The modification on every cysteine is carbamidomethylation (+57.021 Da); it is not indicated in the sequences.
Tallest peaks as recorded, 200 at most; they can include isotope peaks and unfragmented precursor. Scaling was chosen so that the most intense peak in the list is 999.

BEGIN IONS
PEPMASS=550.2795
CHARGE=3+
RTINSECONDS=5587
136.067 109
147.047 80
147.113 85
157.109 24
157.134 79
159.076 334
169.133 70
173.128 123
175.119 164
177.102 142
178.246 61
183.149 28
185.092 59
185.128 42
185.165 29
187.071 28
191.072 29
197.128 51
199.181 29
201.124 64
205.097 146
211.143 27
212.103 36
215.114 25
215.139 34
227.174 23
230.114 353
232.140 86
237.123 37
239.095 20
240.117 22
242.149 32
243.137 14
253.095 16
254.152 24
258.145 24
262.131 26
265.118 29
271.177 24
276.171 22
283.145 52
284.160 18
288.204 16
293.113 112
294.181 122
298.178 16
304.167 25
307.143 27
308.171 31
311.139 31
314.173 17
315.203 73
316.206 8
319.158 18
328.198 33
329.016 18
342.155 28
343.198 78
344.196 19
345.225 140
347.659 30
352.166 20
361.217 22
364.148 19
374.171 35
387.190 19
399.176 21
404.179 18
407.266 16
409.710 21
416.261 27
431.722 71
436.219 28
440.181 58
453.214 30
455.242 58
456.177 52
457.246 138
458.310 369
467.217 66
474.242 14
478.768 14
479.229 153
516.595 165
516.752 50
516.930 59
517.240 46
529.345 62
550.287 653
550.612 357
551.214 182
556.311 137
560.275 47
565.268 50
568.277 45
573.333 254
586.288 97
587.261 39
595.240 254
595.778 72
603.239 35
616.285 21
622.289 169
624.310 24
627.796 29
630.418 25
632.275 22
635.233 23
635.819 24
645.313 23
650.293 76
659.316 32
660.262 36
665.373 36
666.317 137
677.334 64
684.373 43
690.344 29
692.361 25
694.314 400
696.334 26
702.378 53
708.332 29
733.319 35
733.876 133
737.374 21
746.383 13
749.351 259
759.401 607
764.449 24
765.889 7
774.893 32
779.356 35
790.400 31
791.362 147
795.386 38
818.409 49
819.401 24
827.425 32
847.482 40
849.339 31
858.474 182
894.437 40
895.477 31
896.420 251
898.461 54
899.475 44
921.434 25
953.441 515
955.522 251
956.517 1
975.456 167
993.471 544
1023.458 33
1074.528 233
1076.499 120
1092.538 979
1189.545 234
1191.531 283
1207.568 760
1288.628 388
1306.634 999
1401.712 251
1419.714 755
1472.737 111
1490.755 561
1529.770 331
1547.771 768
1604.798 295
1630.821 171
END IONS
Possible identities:
  TGAIVDVPVGEDLLGR, carrying a calcium ion in place of two protons (+37.947 Da) at an undetermined site (fairly confident)
Neutral mass: 1647.817 Da
Assigned peaks:
| m/z | ion |
|---|---|
| 157.109 | y1-H2O |
| 157.134 | internal AI-CO |
| 159.076 | b2 |
| 169.133 | internal VP-CO |
| 175.119 | y1 |
| 185.128 | internal AI |
| 187.071 | internal GE |
| 197.128 | internal VP |
| 199.181 | internal LL-CO |
| 212.103 | b3-H2O |
| 215.114 | y2-NH3 |
| 227.174 | internal LL |
| 230.114 | b3 |
| 232.140 | y2 |
| 242.149 | internal GAI |
| 254.152 | internal PVG |
| 315.203 | a4 |
| 316.206 | a4 isotope |
| 328.198 | y3-NH3 |
| 343.198 | b4 |
| 345.225 | y3 |
| 458.310 | y4 |
| 516.595 | y15+++ |
| 516.930 | y15+++ isotope |
| 556.311 | y5-NH3 |
| 573.333 | y5 |
| 595.240 | b6 |
| 595.778 | y11-NH3++ |
| 645.313 | y12-NH3++ |
| 666.317 | a7 |
| 684.373 | y6-H2O |
| 694.314 | b7 |
| 702.378 | y6 |
| 737.374 | y14-NH3++ |
| 759.401 | y7 |
| 791.362 | b8 |
| 858.474 | y8 |
| 955.522 | y9 |
| 956.517 | y9 isotope |
| 1076.499 | b11 |
| 1189.545 | y11-H2O |
| 1191.531 | b12 |
| 1207.568 | y11 |
| 1288.628 | y12-H2O |
| 1306.634 | y12 |
| 1401.712 | y13-H2O |
| 1419.714 | y13 |
| 1472.737 | y14-H2O |
| 1490.755 | y14 |
| 1529.770 | y15-H2O |
| 1547.771 | y15 |

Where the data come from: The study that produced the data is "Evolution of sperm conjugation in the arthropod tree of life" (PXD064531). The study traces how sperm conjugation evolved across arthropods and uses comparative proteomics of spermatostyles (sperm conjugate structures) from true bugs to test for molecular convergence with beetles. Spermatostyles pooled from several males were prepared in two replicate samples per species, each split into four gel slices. Sample conditions: organism: Cuerna striata; material: spermatostyles (pooled from several males); extract: SDS-PAGE gel slice, in-gel tryptic digest; fraction: gel slice 2. The proteins underwent trypsin digestion. Instrument for these spectra: Orbitrap Fusion Lumos.